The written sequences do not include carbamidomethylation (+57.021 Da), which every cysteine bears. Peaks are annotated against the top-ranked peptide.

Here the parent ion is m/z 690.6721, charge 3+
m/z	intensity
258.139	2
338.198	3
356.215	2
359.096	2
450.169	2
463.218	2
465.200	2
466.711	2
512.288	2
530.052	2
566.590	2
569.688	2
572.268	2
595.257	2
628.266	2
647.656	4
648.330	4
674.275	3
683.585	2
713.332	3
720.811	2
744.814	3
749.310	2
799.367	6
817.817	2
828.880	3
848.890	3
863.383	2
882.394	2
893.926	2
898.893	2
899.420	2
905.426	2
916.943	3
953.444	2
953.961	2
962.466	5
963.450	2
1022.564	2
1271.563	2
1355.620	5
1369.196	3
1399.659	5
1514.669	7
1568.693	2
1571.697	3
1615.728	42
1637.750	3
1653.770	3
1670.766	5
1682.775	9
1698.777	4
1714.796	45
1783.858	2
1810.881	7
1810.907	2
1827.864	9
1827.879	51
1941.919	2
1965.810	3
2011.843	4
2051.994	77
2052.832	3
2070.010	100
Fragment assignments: none made
Call: not identified

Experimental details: The sample originates from Mus musculus. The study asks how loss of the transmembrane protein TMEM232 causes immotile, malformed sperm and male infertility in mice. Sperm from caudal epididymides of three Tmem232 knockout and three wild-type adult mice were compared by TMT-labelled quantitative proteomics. Sample details: material: sperm from caudal epididymis; time: 8 weeks old; multiplexed genotypes: Tmem232 knockout and wild type. Digest: trypsin. Spectra were acquired on timsTOF Pro. Charge deconvolution was applied to those fragments whose charge was readable.